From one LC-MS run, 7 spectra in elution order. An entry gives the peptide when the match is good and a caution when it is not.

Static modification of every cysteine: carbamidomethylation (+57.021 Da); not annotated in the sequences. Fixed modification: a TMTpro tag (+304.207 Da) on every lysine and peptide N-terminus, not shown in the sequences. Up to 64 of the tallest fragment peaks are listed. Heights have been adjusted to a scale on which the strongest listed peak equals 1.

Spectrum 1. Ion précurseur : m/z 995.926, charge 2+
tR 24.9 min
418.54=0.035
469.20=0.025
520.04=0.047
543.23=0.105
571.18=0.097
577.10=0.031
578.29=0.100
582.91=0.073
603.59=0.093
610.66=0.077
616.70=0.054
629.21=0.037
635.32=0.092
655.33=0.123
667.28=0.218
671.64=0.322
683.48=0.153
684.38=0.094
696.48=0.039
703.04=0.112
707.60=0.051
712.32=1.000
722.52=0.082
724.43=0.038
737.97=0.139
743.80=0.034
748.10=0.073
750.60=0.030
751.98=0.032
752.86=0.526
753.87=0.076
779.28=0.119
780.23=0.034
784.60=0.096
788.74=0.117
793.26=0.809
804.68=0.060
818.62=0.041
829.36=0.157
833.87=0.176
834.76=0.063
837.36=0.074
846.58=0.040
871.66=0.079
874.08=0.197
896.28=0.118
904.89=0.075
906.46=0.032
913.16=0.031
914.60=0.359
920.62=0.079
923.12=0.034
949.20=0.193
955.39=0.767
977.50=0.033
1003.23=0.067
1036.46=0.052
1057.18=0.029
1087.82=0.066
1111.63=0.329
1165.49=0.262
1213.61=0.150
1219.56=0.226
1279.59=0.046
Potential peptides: unassigned

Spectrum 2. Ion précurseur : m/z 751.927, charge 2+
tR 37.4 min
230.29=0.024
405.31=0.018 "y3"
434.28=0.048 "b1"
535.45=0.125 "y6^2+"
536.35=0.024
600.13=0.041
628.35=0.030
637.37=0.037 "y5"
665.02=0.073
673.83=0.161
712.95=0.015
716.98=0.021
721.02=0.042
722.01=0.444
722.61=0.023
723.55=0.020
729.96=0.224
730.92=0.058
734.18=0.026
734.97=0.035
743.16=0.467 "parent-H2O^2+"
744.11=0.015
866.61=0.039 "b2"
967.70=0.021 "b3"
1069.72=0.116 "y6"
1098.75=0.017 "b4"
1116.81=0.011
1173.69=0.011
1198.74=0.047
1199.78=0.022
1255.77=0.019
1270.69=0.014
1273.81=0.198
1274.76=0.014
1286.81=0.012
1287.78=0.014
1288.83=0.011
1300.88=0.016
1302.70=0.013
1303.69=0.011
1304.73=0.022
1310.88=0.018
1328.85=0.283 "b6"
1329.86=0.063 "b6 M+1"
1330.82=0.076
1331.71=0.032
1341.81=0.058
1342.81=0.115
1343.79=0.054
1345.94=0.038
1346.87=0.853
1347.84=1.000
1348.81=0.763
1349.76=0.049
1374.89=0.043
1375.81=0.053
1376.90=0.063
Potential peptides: {"EKTMTER": 0.85}

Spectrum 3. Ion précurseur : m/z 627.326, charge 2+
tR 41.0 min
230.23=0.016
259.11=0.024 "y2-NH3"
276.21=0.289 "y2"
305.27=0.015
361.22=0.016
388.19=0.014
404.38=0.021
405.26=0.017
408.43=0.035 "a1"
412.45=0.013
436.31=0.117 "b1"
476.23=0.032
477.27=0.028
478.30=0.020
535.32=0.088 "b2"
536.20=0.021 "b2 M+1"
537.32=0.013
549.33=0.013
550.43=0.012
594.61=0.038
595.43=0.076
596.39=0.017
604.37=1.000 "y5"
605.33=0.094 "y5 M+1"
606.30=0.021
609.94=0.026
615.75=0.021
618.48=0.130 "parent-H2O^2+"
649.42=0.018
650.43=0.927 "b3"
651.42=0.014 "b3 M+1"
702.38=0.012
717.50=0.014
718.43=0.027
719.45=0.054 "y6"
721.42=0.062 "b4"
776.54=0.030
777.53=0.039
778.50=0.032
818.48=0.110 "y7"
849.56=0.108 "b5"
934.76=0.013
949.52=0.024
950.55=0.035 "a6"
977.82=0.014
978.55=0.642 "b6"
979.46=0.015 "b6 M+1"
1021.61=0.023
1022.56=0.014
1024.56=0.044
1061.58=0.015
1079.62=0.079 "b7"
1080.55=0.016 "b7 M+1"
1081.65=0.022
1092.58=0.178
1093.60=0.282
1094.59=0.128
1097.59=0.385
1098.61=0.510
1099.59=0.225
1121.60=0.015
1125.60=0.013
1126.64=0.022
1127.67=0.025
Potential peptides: {"MVDAQETR": 0.98}

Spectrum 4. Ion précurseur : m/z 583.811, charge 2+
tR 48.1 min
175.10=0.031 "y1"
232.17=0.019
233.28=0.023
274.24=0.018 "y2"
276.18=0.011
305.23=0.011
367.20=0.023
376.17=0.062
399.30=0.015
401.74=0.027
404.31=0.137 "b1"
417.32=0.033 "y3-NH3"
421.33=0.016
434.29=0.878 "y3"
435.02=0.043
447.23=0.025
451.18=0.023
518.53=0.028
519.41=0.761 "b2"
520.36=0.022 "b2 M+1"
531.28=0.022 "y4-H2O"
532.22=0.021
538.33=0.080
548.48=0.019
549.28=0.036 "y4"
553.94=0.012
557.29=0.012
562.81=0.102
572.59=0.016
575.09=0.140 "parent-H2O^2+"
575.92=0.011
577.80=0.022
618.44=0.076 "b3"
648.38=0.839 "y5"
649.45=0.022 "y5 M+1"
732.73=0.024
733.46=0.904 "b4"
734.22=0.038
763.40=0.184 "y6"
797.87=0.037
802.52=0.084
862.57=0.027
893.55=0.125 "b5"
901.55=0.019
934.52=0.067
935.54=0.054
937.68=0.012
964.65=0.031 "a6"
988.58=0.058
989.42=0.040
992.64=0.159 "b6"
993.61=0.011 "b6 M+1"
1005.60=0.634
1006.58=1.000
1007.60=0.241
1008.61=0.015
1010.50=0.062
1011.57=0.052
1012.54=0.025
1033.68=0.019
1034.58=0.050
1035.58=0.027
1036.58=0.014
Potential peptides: {"VDVDCVR": 0.95}

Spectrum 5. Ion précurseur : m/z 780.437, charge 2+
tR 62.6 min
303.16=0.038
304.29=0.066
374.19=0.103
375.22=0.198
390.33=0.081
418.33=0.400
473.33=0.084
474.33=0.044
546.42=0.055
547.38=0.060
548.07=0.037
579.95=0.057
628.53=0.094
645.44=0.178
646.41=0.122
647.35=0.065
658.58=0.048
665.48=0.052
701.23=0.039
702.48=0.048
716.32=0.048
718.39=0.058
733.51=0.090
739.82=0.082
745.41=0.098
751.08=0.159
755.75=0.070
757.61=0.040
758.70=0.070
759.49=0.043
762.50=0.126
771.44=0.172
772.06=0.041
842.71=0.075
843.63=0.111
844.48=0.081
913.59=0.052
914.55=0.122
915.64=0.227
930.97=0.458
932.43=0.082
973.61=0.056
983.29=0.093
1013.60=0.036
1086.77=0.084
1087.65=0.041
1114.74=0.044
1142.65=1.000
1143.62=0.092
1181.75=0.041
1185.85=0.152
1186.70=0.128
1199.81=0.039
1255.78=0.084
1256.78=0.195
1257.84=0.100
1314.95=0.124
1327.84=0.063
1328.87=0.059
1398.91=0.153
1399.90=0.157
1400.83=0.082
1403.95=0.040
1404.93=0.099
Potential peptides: no peptide assigned

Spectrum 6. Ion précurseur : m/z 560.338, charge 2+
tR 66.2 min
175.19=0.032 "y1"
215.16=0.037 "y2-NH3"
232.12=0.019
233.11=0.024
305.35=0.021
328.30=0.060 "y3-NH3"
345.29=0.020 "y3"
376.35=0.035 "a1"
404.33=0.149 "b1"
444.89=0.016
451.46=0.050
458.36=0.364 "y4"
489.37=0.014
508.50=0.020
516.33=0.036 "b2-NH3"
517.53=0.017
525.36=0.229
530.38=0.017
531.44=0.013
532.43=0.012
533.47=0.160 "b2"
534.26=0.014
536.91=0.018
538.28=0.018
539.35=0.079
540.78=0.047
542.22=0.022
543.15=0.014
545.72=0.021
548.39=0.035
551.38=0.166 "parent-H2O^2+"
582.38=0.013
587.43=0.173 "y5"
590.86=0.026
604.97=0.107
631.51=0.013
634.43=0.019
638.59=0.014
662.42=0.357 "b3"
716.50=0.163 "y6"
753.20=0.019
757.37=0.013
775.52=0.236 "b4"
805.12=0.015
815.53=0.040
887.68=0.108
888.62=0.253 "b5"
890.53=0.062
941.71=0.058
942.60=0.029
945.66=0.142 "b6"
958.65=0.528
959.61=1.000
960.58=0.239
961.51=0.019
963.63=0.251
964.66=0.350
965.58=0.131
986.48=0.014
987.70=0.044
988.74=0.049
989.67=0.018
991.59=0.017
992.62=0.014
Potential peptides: {"VEEILGR": 0.90}

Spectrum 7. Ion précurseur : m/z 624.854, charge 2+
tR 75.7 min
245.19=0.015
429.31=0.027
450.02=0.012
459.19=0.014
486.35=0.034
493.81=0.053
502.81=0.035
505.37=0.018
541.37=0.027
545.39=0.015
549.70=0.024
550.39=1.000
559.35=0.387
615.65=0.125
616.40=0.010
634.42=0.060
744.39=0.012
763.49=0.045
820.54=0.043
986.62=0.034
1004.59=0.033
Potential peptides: unassigned

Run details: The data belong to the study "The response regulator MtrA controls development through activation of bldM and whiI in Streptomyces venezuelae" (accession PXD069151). Source organism: Streptomyces venezuelae. The study asks how the response regulator MtrA controls development in Streptomyces venezuelae, whose deletion mutant is bald on R2YE but sporulates on MYM agar. Wild-type and mtrA deletion strains were grown on MYM or R2YE (without glucose) agar and compared by TMT-multiplexed proteomics. Recorded for this sample: strain: NRRL B-65442; material: mycelium from agar colonies; time: 5 days; mixed channels: wild type and mtrA deletion, each on MYM agar and R2YE agar; genome: NZ_CP018074.1. The digestion used trypsin. How were the spectra acquired? On Orbitrap Eclipse, using CID. Fragment tolerance: 0.5 m/z.